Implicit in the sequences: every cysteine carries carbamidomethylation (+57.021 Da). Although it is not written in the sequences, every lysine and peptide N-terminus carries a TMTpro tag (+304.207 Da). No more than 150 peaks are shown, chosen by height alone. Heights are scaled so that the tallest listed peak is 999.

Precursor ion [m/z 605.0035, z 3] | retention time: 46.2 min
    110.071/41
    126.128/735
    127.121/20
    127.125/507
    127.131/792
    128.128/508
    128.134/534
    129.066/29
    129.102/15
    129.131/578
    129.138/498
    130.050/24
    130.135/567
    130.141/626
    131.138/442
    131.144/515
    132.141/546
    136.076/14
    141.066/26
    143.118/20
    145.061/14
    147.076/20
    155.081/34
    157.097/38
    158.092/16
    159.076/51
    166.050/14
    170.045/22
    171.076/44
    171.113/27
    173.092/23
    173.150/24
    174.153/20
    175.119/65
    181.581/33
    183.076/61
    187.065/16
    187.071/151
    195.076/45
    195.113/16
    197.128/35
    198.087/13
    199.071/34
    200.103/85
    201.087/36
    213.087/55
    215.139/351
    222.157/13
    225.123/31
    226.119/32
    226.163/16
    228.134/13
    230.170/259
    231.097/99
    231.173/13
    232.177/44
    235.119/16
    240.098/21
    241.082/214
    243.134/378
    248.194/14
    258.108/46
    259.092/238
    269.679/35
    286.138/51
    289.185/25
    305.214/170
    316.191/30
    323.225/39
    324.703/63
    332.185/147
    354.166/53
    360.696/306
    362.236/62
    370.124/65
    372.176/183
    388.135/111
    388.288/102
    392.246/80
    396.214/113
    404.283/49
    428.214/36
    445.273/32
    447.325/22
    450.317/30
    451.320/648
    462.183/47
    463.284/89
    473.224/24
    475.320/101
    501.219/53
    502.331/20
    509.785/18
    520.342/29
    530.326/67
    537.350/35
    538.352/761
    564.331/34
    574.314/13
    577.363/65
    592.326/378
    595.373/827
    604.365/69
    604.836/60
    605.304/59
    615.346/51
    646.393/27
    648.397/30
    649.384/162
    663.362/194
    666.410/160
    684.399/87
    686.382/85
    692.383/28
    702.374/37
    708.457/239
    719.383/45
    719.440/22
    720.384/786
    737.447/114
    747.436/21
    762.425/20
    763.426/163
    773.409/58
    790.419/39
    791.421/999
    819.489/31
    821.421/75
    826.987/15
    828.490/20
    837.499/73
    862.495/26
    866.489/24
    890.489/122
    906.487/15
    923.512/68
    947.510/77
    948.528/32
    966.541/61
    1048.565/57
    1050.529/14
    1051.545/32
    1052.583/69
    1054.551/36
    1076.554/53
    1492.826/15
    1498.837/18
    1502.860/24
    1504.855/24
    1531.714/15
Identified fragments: {"451.32": "y1 +K", "226.16": "y1 2+", "538.35": "y2 +S", "269.68": "y2 2+", "666.41": "y3 +Q", "737.45": "y4 +A", "866.49": "y5 +E", "923.51": "y6 +G", "392.25": "b1 +S", "463.28": "b2 +A", "592.33": "b3 +E", "663.36": "b4 +A", "720.38": "b5 +G", "791.42": "b6 +A", "890.49": "b7 +V", "947.51": "b8 +G", "1076.55": "b9 +E", "520.34": "y2-H2O", "648.40": "y3-H2O", "649.38": "y3-NH3", "324.70": "y3-H2O 2+", "719.44": "y4-H2O", "906.49": "y6-NH3", "445.27": "b2-H2O", "574.31": "b3-H2O", "702.37": "b5-H2O", "773.41": "b6-H2O", "564.33": "a3", "763.43": "a6", "862.50": "a7", "1048.57": "a9", "129.07": "int. AG", "129.10": "int. VG-CO", "143.12": "int. AV-CO", "157.10": "int. VG", "159.08": "int. GE-CO", "171.11": "int. AV", "173.09": "int. AE-CO", "183.08": "int. AE-H2O", "187.07": "int. GE", "200.10": "int. AQ", "201.09": "int. AE", "228.13": "int. GAV", "240.10": "int. EAG-H2O", "258.11": "int. EAG", "286.14": "int. VGE", "305.21": "tag ion", "126.13": "tag reporter", "127.12": "tag reporter", "127.13": "tag reporter", "127.13": "tag reporter", "128.13": "tag reporter", "128.13": "tag reporter", "129.13": "tag reporter", "129.14": "tag reporter", "130.14": "tag reporter", "130.14": "tag reporter", "131.14": "tag reporter", "131.14": "tag reporter", "132.14": "tag reporter"}
Proposed sequence: SAEAGAVGEAQSK
How sure: 0.99
PTMs: only the fixed ones; Monoisotopic mass: 1811.9874 Da; Precursor mass error: +0.7 ppm; Backbone bonds with an ion: 12 of 12; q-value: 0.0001; Protein: ATP-dependent RNA helicase DHX29 (Dhx29, Q6PGC1); Location: 27-39; Organism: Mus musculus; Observed mass: 1811.989 Da

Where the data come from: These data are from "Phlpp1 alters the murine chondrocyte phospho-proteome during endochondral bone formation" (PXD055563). Sample source (organism): Mus musculus. Protein cleavage by trypsin. Instrument used: Orbitrap Fusion Lumos.